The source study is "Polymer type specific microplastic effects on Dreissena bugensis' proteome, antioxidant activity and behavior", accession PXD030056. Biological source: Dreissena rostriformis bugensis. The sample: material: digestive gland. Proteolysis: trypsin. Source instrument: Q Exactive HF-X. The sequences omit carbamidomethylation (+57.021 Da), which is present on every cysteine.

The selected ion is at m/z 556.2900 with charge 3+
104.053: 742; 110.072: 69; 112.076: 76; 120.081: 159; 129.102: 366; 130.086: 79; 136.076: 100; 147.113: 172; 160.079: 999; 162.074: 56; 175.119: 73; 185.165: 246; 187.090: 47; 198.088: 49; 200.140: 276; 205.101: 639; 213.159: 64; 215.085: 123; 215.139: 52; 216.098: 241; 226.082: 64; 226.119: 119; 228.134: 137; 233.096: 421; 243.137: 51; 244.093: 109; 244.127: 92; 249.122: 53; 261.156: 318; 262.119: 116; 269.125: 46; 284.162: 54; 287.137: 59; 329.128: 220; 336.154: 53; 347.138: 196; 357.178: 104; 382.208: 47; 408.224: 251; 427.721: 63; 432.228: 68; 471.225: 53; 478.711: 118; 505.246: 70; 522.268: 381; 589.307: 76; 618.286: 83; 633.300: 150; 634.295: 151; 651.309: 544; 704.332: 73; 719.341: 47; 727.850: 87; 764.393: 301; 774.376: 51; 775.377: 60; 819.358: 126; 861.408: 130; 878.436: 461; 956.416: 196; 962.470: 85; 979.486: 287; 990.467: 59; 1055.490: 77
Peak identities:
175.119 → y1
589.307 → y5
704.332 → y6
819.358 → y7
956.416 → y8
478.711 → y8++
1055.490 → y9
727.850 → y13++
213.159 → b2
719.341 → y13-NH3++
775.377 → y14-H2O++
185.165 → a2
110.072 → immonium H
Interpretation: VLGQTLVHDDSVNNR (0.90)
Modifications: none
Calculated monoisotopic mass: 1665.8434 Da
Share of listed intensity explained: 12%
Bond coverage: 7 of 14
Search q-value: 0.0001